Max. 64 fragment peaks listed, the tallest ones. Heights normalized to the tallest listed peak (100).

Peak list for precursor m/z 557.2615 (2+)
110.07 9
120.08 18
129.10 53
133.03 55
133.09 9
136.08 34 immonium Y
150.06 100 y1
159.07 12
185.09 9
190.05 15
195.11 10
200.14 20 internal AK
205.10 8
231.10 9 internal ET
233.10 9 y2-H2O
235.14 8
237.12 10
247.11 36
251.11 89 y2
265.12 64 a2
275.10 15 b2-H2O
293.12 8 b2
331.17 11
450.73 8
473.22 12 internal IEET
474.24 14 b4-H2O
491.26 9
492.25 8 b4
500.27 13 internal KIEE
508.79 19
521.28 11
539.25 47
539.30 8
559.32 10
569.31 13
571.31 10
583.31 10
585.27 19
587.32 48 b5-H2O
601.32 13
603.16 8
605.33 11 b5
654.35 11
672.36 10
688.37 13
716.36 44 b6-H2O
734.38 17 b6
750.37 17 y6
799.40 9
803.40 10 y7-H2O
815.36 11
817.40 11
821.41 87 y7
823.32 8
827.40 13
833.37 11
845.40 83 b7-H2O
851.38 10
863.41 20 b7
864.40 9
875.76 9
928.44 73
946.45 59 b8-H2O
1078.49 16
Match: EYAKIEETM [99%]
Mods: none
Formula: C48H76N10O18S
Share of listed intensity explained: 54%
Cleavages seen: 7 of 8
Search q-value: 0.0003
Precursor neutral mass: 1112.508 Da

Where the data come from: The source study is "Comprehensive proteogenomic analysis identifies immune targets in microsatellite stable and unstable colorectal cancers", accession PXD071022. The sample comes from Homo sapiens. Sample details: material: primary tumor tissue (colon); clinical group: mucinous adenocarcinoma; extract: HLA class I peptides (W6/32 immunoprecipitation). Protease: none. Data were collected on Orbitrap Ascend.